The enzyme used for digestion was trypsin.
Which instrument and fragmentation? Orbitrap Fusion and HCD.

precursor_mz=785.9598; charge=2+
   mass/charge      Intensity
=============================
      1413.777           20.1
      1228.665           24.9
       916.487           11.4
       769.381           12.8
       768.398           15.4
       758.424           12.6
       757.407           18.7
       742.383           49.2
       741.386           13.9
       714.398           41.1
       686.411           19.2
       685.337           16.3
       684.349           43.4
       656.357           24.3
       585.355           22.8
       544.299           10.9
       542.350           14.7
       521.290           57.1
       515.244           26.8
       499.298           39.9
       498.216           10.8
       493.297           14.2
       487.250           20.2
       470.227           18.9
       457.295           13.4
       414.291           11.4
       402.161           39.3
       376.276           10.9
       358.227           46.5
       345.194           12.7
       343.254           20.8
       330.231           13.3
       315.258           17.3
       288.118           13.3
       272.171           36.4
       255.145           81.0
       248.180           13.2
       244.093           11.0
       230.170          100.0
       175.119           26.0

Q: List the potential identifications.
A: [+229.1629]-IAQLASITGPQSR
Conf.: 99%

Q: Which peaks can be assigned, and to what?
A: {"whole tag": 230.170, "y1+": 175.119, "y12+": 1228.665, "b1+": 343.254, "a1+": 315.258, "b3+": 542.350, "y7-NH3+": 741.386, "y7+": 758.424, "y9+": 916.487, "b2+": 414.291}

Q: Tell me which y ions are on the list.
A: y1, y7, y9 and y12.

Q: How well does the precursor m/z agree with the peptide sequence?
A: A theoretical m/z of 785.9593 puts the error at +0.6 ppm.